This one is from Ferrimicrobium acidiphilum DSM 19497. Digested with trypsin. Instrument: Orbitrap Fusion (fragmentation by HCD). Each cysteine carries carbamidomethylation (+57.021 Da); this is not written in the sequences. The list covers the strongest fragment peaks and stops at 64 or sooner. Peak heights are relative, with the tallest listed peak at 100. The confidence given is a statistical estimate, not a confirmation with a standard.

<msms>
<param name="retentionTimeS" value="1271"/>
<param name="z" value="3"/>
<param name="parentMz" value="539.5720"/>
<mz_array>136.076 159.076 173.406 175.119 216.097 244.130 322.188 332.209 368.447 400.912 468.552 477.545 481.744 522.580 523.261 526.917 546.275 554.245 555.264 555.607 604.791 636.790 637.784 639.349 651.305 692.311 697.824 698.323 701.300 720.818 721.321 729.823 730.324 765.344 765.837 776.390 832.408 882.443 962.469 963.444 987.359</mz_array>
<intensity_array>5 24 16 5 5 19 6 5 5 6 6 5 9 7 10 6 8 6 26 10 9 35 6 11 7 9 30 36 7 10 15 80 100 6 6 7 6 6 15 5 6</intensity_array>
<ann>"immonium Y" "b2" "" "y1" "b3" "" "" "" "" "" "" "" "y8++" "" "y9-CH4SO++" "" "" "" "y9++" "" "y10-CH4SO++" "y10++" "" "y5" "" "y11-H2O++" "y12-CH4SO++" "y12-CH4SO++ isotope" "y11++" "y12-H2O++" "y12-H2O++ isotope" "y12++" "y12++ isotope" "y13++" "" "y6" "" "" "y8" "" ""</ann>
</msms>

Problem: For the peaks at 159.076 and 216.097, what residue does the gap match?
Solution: For a gap of 57.021, the match is glycine (G), with residue mass 57.021.

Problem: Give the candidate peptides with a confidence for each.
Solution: SAGEYM(ox)ADHTSYIR (confidence 0.99)

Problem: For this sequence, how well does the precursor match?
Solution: Theory gives m/z 539.5718; the error is then +0.3 ppm.

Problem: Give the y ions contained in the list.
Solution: y1, y5, y6, y8, y9, y10, y11, y12 and y13.